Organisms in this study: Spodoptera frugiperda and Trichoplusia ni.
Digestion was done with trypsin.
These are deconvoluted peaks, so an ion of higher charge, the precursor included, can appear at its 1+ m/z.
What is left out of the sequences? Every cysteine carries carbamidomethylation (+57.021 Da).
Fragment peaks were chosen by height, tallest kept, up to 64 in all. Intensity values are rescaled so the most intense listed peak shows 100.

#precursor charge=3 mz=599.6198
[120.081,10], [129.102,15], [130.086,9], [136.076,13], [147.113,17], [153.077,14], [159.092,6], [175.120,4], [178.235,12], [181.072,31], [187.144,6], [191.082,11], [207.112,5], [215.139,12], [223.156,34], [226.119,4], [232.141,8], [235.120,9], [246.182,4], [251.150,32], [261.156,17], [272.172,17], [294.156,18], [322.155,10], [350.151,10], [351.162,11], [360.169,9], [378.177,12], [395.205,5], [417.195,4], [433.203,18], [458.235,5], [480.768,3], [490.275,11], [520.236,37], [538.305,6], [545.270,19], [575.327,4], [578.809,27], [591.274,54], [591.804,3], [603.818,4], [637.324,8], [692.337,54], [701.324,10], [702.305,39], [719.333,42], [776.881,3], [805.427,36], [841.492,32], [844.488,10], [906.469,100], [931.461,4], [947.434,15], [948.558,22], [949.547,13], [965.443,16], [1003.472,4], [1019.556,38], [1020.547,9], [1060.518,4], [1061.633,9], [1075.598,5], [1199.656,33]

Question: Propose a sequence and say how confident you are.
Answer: YWTLETGGGIQASGDNK
Certainty: confident, 99%

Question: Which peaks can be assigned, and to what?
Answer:
ion	m/z
y1-H2O	129.102
y1-NH3	130.086
immonium Y	136.076
y1	147.113
immonium W	159.092
y2	261.156
a2	322.155
b2	350.151
y7-H2O^2	351.162
y7^2	360.169
y4	433.203
y5	520.236
y16^3	545.270
y6	591.274
y7-H2O	701.324
y7-NH3	702.305
y7	719.333
b9-H2O	947.434
b9	965.443
y11	1003.472
b10-H2O	1060.518